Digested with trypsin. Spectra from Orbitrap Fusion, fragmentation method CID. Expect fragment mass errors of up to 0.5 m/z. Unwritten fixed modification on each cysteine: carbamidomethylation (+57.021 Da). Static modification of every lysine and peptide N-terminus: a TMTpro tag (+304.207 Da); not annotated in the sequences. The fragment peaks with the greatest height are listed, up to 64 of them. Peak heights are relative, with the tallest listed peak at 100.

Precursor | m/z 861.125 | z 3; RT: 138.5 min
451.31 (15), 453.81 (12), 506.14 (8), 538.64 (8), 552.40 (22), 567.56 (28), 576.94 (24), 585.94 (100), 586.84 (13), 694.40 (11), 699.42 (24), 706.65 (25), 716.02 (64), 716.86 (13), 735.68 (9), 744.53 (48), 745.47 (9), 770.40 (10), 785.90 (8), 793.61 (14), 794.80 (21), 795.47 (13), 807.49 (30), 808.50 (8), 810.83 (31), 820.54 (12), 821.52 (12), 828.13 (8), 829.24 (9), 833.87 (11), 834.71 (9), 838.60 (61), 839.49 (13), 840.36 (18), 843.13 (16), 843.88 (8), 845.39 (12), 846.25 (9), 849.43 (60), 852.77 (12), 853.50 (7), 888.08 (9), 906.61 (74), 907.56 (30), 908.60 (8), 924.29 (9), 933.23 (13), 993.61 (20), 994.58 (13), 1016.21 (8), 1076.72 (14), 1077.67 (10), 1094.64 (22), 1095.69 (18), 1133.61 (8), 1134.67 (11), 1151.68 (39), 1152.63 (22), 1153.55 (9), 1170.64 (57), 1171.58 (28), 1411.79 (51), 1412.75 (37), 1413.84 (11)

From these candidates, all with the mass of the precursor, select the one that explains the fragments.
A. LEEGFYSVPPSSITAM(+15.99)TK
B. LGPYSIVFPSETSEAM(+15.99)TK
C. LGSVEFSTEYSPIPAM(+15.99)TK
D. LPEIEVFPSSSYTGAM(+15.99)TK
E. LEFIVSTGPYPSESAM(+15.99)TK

E, LEFIVSTGPYPSESAM(+15.99)TK. Matched b and y ions stand at 4 for A, 6 for B, 5 for C, 4 for D and 18 for E.

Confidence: near certain, 99%
Ion assignments:
451.31: y1
552.40: y2
699.42: y3
770.40: y4
1170.64: y8
585.94: y8^2
716.02: y10^2
744.53: y11^2
794.80: y12^2
838.60: y13^2
888.08: y14^2
694.40: b3
807.49: b4
993.61: b6
1094.64: b7
1151.68: b8
1411.79: b10
706.65: b10^2
785.90: y12-18^2
1076.72: b7-18
1133.61: b8-18
933.23: b15-18^2
906.61: b5 or b14^2
808.50: b4+i
994.58: b6+i
1077.67: b7-18+i
1095.69: b7+i
1171.58: y8+i
1412.75: b10+i